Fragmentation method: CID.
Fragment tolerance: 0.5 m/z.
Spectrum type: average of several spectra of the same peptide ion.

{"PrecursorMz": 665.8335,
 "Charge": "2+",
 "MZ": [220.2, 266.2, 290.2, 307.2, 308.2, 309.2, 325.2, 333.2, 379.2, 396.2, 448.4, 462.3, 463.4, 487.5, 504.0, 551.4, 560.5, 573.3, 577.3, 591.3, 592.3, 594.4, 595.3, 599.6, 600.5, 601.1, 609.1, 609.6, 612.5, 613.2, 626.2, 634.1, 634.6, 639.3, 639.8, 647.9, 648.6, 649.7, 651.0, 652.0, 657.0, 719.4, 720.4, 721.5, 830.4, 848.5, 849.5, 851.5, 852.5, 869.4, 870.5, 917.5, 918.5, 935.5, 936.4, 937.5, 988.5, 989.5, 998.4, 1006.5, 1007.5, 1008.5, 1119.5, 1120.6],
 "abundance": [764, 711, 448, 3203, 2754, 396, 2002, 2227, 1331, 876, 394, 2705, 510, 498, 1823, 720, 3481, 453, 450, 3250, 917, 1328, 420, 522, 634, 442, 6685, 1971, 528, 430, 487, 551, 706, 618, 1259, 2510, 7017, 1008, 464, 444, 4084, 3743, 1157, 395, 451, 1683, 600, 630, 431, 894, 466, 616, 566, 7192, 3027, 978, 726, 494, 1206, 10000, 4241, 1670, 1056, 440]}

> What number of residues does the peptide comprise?
The peptide has 12 residues.

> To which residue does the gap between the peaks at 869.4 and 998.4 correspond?
The gap equals 129.0 and corresponds to glutamate (E), which has a residue mass of 129.0.

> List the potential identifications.
NPIASEKEEGTR
Confidence in the match: 0.99

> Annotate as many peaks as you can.
307.2 [b3-H2O+] | 325.2 [b3+] | 333.2 [y3+] | 379.2 [b4-NH3+] | 396.2 [b4+] | 462.3 [y4+] | 463.4 [y4+ M+1] | 504.0 [y9++] | 560.5 [y10++] | 573.3 [y5-H2O+] | 591.3 [y5+] | 592.3 [y5+ M+1] | 594.4 [b6-H2O+] | 609.1 [y11++] | 657.0 [prec-H2O++] | 719.4 [y6+] | 720.4 [y6+ M+1] | 830.4 [y7-H2O+] | 848.5 [y7+] | 849.5 [y7+ M+1] | 851.5 [b8-H2O+] | 869.4 [b8+] | 870.5 [b8+ M+1] | 917.5 [y8-H2O+] | 935.5 [y8+] | 936.4 [y8+ M+1] | 988.5 [y9-H2O+] | 998.4 [b9+] | 1006.5 [y9+] | 1007.5 [y9+ M+1] | 1119.5 [y10+] | 1120.6 [y10+ M+1]

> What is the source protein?
Small ribosomal subunit protein bS16 (rpsP, P0A7T3), residues 40 to 51.